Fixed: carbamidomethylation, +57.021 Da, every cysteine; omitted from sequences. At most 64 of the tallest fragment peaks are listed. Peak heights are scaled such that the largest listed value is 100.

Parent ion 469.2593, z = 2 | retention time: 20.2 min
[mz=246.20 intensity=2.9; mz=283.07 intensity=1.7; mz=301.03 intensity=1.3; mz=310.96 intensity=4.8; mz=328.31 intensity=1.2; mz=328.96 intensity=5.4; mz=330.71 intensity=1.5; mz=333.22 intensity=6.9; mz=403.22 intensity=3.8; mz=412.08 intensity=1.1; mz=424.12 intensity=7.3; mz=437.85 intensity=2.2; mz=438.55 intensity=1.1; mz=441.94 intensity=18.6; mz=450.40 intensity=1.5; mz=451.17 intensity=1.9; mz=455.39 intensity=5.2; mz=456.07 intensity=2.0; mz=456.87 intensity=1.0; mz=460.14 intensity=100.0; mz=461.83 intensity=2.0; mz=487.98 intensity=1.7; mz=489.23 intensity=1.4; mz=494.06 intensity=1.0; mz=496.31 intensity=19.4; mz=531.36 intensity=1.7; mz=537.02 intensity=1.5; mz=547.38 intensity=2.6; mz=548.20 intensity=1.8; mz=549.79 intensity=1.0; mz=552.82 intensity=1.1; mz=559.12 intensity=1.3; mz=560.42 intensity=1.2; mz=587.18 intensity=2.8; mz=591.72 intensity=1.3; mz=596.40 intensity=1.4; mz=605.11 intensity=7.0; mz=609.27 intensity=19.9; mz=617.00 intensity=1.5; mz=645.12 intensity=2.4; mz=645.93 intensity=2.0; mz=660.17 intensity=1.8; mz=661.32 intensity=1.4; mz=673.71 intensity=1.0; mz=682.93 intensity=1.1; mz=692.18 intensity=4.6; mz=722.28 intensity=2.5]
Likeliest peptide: GGTILYSAR, 99%
Elemental formula: C41H68N12O13; Calculated monoisotopic mass: 936.5029 Da; Mass error: +1.2 ppm; Bond coverage: 5 of 8; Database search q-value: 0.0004; From protein: ATP-dependent 6-phosphofructokinase (pfkA, A0A2T5ILH8); Organism: Trichococcus patagoniensis; Precursor neutral mass: 936.504 Da
What each peak is:
m/z 246.20: y2+
m/z 333.22: y3+
m/z 496.31: y4+
m/z 609.27: y5+
m/z 722.28: y6+
m/z 328.96: b4+
m/z 441.94: b5+
m/z 605.11: b6+
m/z 692.18: b7+
m/z 310.96: b4-H2O+
m/z 424.12: b5-H2O+
m/z 587.18: b6-H2O+
m/z 460.14: precursor-H2O++

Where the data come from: Species of origin: Trichococcus patagoniensis. Sample conditions: strain: DSM 18806T; material: cells; treatment: growth at 30 °C; extract: French press lysate, in-gel tryptic digest; fraction: gel slice c. The protein sample was treated with trypsin for digestion. Instrument: LTQ Orbitrap, CID. Fragment m/z values are accurate only to about 0.5.